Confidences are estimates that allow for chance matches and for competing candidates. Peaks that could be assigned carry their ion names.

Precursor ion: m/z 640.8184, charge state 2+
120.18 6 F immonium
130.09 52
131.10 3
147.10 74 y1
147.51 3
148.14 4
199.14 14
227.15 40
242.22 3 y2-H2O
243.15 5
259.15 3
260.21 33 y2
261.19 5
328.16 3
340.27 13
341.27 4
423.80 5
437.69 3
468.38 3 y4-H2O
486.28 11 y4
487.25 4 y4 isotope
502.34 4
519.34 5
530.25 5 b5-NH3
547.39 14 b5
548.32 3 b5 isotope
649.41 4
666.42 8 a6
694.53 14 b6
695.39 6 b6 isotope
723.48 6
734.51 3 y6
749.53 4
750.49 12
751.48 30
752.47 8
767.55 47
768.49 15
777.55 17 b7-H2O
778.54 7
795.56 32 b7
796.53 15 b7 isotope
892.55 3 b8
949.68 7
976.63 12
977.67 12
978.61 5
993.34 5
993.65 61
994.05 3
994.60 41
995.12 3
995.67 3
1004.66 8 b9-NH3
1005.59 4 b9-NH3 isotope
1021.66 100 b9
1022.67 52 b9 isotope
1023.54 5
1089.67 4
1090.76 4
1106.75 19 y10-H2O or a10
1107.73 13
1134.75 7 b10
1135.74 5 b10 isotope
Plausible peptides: {"RFGGEFTPELQ": "secure, 99%"}
Modifications: none; Monoisotopic mass: 1279.6197 Da; Mass error: +2.0 ppm; Intensity explained: 49%; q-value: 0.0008; Observed mass: 1279.622 Da; Cleavage: one end was not made by the enzyme; Order not shown by the fragments: R1-E5

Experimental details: Enzymatic digestion was performed using trypsin. Fragmentation technique: HCD. The fragment scans are low resolution (about ±0.5 m/z).